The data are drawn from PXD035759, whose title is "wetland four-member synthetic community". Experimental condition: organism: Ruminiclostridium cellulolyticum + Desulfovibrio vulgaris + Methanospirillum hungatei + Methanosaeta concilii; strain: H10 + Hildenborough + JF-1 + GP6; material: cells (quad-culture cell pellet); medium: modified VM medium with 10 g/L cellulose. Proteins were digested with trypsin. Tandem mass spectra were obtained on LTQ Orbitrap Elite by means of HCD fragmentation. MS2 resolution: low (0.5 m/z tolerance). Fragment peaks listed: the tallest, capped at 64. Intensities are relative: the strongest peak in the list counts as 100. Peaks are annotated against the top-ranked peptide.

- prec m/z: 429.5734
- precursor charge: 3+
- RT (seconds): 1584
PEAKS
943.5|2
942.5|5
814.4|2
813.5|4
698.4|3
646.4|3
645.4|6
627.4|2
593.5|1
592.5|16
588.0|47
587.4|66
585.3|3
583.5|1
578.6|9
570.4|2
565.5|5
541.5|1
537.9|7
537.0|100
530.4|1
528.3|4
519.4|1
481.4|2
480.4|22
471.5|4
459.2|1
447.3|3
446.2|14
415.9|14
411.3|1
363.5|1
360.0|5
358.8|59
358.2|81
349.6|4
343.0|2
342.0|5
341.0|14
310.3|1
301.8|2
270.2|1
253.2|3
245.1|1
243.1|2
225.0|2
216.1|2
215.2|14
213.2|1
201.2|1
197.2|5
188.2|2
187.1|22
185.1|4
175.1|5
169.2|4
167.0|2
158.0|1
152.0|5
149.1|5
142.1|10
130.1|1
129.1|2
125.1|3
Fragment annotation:
y_1 +R	175.1
y_4 +PSS	446.2
y_6++ +IR	358.2
y_7++ +D	415.9
y_8++ +E	480.4
y_9++ +L	537.0
y_10++ +T	587.4
b_2 +LT	215.2
y_5-NH3	585.3
y_6-NH3	698.4
y_8-NH3	942.5
y_10-H2O++	578.6
b_2-H2O	197.2
a_2	187.1
y_4 isotope	447.3
y_8-NH3 isotope	943.5
Peptide candidates:
  LTLEDIRPSSR - confident
Formula: C54H95N17O19; Mass error: -0.5 ppm; Intensity explained: 59%; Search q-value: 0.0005; Protein match: ABC transporter related (Ccel_1367, B8I1C3); Taxon: Ruminiclostridium cellulolyticum; Precursor neutral mass: 1285.698 Da; Order taken from the database: I6-R7, P8-S10